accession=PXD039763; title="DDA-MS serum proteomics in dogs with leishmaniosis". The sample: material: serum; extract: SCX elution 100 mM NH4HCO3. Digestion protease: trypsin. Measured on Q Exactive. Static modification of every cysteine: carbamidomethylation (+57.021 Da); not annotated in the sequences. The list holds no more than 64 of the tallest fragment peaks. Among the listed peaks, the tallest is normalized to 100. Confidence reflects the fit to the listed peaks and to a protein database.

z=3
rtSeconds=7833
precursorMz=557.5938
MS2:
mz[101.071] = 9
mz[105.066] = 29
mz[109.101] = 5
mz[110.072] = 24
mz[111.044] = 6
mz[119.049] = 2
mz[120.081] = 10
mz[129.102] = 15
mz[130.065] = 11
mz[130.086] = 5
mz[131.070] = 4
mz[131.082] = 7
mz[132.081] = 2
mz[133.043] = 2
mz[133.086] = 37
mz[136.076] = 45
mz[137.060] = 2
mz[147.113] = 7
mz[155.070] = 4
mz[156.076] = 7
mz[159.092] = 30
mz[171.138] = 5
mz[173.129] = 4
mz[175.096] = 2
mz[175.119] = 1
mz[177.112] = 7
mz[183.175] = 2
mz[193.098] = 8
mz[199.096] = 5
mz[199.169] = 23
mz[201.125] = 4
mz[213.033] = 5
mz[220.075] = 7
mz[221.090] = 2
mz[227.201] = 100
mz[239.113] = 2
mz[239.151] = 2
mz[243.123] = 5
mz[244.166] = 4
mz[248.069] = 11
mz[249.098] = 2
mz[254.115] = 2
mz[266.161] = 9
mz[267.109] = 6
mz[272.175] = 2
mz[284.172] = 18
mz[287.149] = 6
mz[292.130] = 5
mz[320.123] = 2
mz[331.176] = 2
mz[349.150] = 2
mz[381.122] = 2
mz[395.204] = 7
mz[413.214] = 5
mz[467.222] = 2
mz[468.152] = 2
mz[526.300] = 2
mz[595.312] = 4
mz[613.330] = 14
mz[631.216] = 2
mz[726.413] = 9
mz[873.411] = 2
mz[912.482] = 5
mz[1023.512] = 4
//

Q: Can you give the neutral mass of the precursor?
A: 1669.760 Da, the result of (m/z minus 1.00728) times 3.

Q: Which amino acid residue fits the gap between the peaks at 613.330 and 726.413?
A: gap=113.083; residue=leucine or isoleucine (L/I); residue mass=113.084

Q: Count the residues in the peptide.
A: 13 amino acid residues.

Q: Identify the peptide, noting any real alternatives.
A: SCYGYQWLSIEHK (0.99)

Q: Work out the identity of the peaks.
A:
mz,ion
101.071,Q immonium
110.072,H immonium
129.102,y1-H2O
130.086,y1-NH3
133.043,C(cam) immonium
136.076,Y immonium
147.113,y1
159.092,W immonium
220.075,a2
248.069,b2
266.161,y2-H2O
284.172,y2
349.150,internal GYQ
381.122,internal CYG
395.204,y3-H2O
413.214,y3
467.222,internal SIEH
468.152,b4
526.300,y4
613.330,y5
631.216,b5
726.413,y6

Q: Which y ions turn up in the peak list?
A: y1, y2, y3, y4, y5 and y6.